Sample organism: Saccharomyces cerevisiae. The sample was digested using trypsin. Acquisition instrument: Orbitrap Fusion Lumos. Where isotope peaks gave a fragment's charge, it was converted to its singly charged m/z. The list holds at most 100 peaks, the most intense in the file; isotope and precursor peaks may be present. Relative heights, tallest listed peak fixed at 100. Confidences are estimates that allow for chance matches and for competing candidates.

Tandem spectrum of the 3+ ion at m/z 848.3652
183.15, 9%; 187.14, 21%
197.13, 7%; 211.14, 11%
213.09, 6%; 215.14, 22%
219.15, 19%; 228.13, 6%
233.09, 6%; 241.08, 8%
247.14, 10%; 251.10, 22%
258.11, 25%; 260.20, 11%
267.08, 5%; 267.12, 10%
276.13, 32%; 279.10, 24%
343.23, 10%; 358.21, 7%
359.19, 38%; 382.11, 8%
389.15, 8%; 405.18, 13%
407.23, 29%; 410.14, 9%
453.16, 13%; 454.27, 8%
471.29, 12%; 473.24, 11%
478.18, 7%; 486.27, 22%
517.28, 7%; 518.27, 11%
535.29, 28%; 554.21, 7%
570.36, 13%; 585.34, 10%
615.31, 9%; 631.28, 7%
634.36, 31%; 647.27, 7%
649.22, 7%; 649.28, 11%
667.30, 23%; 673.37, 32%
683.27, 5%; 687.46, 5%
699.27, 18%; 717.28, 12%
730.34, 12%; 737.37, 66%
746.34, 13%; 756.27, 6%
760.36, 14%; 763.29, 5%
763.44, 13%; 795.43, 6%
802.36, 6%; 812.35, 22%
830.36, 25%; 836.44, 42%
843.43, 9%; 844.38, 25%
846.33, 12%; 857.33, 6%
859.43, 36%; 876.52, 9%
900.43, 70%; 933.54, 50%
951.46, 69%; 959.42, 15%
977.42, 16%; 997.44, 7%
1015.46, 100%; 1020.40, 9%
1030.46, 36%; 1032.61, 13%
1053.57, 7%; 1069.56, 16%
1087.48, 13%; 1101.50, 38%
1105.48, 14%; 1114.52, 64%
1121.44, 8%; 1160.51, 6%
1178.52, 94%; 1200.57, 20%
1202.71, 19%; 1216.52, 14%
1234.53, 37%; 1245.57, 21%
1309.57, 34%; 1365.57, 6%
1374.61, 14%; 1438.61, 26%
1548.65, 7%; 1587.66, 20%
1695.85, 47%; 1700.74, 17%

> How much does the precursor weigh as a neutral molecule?
With 1.00728 as the proton mass, (m/z − 1.00728) × 3 = 2542.074 Da.

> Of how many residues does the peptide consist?
Length: 20 residues.

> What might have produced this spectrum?
1. ITYSSDYFQEMYDYCVQM(ox)IK: very strong, 99%

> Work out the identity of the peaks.
187.14 -> a2 | 197.13 -> b2-18 | 215.14 -> b2 | 260.20 -> y2 | 343.23 -> y3-64 | 382.11 -> int. DYC | 389.15 -> int. QEM | 405.18 -> int. FQE | 407.23 -> y3 | 410.14 -> int. MYD | 453.16 -> int. YSSD | 471.29 -> y4-64 | 478.18 -> int. CVQM(ox) | 517.28 -> y4-18 | 518.27 -> y4-17 | 535.29 -> y4 | 570.36 -> y5-64 | 634.36 -> y5 | 649.28 -> b6-18 | 667.30 -> b6 | 673.37 -> y6-64 | 737.37 -> y6 | 802.36 -> a7 | 812.35 -> b7-18 | 830.36 -> b7 | 836.44 -> y7-64 | 900.43 -> y7 | 951.46 -> y8-64 | 959.42 -> b8-18 | 977.42 -> b8 | 997.44 -> y8-18 | 1015.46 -> y8 | 1087.48 -> b9-18 | 1105.48 -> b9 | 1114.52 -> y9-64 | 1160.51 -> y9-18 | 1178.52 -> y9 | 1216.52 -> b10-18 | 1234.53 -> b10 | 1245.57 -> y10-64 | 1309.57 -> y10 | 1365.57 -> b11 | 1374.61 -> y11-64 | 1438.61 -> y11 | 1548.65 -> y12-18

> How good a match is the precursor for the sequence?
The calculated m/z comes out at 848.3654, for an error of -0.2 ppm.

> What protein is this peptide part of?
Glutamate--tRNA ligase, cytoplasmic (GUS1, P46655), residues 270 to 289.

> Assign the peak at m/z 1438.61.
Assignment for m/z 1438.61: y11, i.e. the last 11 residues (EMYDYCVQMIK), charge 1+.